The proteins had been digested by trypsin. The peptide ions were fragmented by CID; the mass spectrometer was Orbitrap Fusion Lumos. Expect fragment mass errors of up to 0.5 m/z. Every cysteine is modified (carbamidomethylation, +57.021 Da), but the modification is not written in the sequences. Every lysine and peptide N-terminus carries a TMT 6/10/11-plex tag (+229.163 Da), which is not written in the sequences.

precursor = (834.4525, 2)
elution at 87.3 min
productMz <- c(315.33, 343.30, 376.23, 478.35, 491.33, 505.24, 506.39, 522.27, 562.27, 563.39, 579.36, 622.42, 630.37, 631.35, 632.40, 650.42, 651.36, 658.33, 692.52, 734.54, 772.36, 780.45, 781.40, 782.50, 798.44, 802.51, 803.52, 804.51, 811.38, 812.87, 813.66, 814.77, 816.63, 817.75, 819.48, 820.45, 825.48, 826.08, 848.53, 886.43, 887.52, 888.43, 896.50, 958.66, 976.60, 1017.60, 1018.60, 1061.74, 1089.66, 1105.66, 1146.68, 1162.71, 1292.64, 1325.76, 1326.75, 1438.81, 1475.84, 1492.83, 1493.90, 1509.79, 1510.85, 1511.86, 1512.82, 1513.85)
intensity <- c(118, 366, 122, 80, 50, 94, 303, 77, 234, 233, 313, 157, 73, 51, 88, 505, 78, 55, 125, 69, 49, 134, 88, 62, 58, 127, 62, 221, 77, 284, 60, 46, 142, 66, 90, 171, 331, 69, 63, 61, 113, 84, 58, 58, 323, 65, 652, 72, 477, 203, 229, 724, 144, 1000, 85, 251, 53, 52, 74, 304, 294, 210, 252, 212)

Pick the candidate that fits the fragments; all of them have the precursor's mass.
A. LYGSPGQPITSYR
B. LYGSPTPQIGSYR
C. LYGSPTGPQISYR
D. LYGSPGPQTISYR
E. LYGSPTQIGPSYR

Option E. Ion matches (b and y): 10 for A, 11 for B, 11 for C, 10 for D and 17 for E.

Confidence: 99%
What each peak is:
315.33: a1
343.30: b1
478.35: a2
505.24: y4-NH3
506.39: b2
522.27: y4
562.27: y5-NH3
563.39: b3
579.36: y5
622.42: a4
632.40: b4-H2O
650.42: b4
651.36: b4 isotope
692.52: y6
802.51: y7-H2O
820.45: y7
825.48: precursor-H2O 2+
848.53: b6
958.66: b7-H2O
976.60: b7
1018.60: y9
1061.74: a8
1089.66: b8
1105.66: y10
1146.68: b9
1162.71: y11
1325.76: y12
1326.75: y12 isotope
1475.84: b12-H2O
1493.90: b12